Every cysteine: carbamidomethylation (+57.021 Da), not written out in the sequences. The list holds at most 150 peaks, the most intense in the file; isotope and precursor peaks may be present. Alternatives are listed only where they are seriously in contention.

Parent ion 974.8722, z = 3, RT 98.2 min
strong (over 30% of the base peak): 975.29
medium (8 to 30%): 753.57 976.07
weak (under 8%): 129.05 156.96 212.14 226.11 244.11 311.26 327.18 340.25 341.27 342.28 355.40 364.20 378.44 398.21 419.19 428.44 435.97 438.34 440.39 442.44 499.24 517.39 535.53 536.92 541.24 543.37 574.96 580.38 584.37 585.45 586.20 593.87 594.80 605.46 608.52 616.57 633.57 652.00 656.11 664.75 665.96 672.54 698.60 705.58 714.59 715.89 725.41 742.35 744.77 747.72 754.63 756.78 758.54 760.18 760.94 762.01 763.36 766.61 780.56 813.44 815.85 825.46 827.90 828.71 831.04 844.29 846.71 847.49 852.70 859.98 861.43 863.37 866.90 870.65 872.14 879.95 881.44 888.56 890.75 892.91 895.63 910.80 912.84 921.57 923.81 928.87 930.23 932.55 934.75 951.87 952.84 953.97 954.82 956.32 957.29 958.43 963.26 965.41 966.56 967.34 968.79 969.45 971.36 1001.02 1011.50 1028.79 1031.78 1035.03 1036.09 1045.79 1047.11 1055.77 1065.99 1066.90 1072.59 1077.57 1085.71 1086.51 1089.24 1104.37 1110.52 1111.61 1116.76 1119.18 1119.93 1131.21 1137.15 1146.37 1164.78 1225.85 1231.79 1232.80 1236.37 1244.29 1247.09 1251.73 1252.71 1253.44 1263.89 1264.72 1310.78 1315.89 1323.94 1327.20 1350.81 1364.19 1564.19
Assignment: RFDTLLDALADKQGDVVAAAVPLTPGLR 99%
Calculated monoisotopic mass: 2921.5975 Da | Share of listed intensity explained: 18% | Bond coverage: 15 of 27 | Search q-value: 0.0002 | Precursor neutral mass: 2921.595 Da
Explained peaks: [(753.57, "y7"), (1036.09, "b20^2"), (923.81, "y9"), (744.77, "b13^2"), (1164.78, "y12"), (1116.76, "b10"), (756.78, "b22^3"), (754.63, "y7 13C"), (932.55, "b8"), (1001.02, "b19^2"), (1031.78, "y21^2"), (543.37, "y5"), (1085.71, "b21^2"), (1263.89, "y13"), (965.41, "b18^2"), (852.70, "y8"), (1264.72, "y13 13C"), (846.71, "y17^2"), (616.57, "b11^2"), (1089.24, "y22^2"), (442.44, "y4"), (605.46, "a5"), (1231.79, "b11")]

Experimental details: The origin of the sample is Methylorubrum extorquens PA1. Recorded for this sample: strain: PA1; material: bacterial cells. Digest: trypsin. Instrument used: Orbitrap Fusion. Fragmentation used: HCD. Expect fragment mass errors of up to 0.5 m/z.